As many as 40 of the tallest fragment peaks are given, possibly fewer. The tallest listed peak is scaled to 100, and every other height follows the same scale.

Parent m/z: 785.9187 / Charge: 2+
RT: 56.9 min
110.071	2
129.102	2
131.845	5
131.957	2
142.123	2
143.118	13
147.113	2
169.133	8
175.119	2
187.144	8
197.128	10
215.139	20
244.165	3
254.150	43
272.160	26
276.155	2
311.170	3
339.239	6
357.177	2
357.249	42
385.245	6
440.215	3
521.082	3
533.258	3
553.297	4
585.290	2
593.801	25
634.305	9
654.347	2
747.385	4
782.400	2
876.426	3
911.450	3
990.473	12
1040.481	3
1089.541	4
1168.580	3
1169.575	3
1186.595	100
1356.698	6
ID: LTGIPVNELTQEEK (confidence 99%)
Chemical formula: C68H115N17O25
Monoisotopic mass: 1569.8250 Da
Error: -1.4 ppm
Species: Paracoccus denitrificans
Observed mass: 1569.823 Da
Stretches of unproven order: L1-T2, Q11-E12
Identified fragments: 147.113 (y1); 276.155 (y2); 533.258 (y4); 634.305 (y5); 747.385 (y6); 876.426 (y7); 990.473 (y8); 1089.541 (y9); 1186.595 (y10); 593.801 (y10(2+)); 1356.698 (y12); 215.139 (b2); 272.160 (b3); 385.245 (b4); 129.102 (y1-H2O); 1168.580 (y10-H2O); 1169.575 (y10-NH3); 585.290 (y10-NH3(2+)); 197.128 (b2-H2O); 254.150 (b3-H2O); 187.144 (a2); 244.165 (a3); 357.249 (a4); 311.170 (internal-PVN); 357.177 (internal-NEL); 440.215 (internal-PVNE); 553.297 (internal-PVNEL); 654.347 (internal-PVNELT)

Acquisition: Sample organism: Paracoccus denitrificans SD1. The study asks which enzymes let Paracoccus denitrificans grow on the PET monomer ethylene glycol. Label-free whole-cell proteomics compared cells grown on ethylene glycol with cells grown on glyoxylate, and also profiled laboratory-evolved strains grown on ethylene glycol. Recorded for this sample: material: cells. The enzyme used for digestion was trypsin. Mass spectrometer Orbitrap Exploris 480, fragmentation HCD.